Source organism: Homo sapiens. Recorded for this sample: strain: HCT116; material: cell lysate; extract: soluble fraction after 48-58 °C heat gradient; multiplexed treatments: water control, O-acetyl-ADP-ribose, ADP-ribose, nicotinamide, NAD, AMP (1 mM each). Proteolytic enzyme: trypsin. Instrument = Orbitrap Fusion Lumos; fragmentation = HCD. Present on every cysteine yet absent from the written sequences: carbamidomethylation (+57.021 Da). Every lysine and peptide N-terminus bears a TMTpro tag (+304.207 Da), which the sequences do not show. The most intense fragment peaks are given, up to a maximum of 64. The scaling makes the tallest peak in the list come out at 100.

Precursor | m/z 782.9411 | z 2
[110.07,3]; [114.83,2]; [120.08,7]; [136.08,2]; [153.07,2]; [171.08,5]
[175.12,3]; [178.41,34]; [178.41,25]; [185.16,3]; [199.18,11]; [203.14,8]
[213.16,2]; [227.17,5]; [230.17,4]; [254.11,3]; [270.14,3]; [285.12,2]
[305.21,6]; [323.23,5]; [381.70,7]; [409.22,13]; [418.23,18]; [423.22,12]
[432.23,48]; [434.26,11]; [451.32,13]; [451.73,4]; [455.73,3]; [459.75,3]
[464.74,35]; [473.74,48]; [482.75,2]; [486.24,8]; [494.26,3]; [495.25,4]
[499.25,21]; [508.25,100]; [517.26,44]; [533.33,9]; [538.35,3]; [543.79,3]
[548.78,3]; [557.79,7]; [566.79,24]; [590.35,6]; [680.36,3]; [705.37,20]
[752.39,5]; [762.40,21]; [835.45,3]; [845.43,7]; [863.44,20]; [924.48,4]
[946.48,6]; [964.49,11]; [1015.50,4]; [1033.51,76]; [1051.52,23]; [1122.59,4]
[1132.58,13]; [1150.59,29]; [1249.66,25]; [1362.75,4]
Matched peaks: 203.14 y2+, 434.26 b1+, 533.33 b2+, 590.35 b3+, 705.37 b4+, 762.40 b5+, 863.44 b6+, 964.49 b7+, 1051.52 b8+, 1150.59 b9+, 1249.66 b10+, 1362.75 b11+, 845.43 b6-H2O+, 946.48 b7-H2O+, 1033.51 b8-H2O+, 1132.58 b9-H2O+, 835.45 a6+, 1122.59 a9+, 305.21 intact tag
Potential peptides:
#1 EVGDGTTSVVIIA - 99%
Monoisotopic mass: 1563.8680 Da | Measured neutral mass: 1563.868 Da